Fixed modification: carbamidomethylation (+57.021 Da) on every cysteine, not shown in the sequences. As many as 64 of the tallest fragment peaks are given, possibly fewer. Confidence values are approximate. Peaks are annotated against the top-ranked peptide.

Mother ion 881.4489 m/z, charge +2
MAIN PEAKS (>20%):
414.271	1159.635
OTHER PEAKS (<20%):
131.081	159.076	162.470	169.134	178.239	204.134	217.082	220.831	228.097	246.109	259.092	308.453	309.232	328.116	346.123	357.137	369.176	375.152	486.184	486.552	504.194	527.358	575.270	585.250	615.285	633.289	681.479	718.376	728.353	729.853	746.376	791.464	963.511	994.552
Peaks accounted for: [(204.134, "y_2 +GK"), (414.271, "y_4 +PL"), (527.358, "y_5 +L"), (791.464, "y_7 +YT"), (963.511, "y_9 +GD"), (1159.635, "y_11 +PV"), (159.076, "b_2 +SA"), (246.109, "b_3 +S"), (375.152, "b_4 +E"), (504.194, "b_5 +E"), (228.097, "b_3-H2O"), (357.137, "b_4-H2O"), (486.184, "b_5-H2O"), (585.250, "b_6-H2O"), (131.081, "a_2"), (217.082, "internal SE"), (259.092, "internal EE"), (328.116, "internal SEE-H2O"), (346.123, "internal SEE"), (369.176, "internal PVGD"), (633.289, "internal PVGDYT")]
Likeliest peptide: SASEEVPVGDYTLPLGK
Conf.: almost certain, 99%
Modifications: none
Elemental formula: C78H124N18O28
Backbone bonds with an ion: 10 of 16
Protein: 2-oxoisovalerate dehydrogenase subunit beta, mitochondrial (LOC113500866, A0A7E5WAW1)
Residues the ladder does not order: S1-A2, P7-V8, G9-D10, Y11-T12, P14-L15, G16-K17

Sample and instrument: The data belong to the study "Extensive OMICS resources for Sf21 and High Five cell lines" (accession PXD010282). The study covers Spodoptera frugiperda and Trichoplusia ni. Sample details: strain: High Five; material: cells; extract: tryptic peptides, high pH reversed-phase prefractionated; method: MaxQuant Andromeda peak list, HCD FTMS. The protein sample was treated with trypsin for digestion. Peaks come from MaxQuant's processed lists, in which most multiply charged fragments are given as 1+.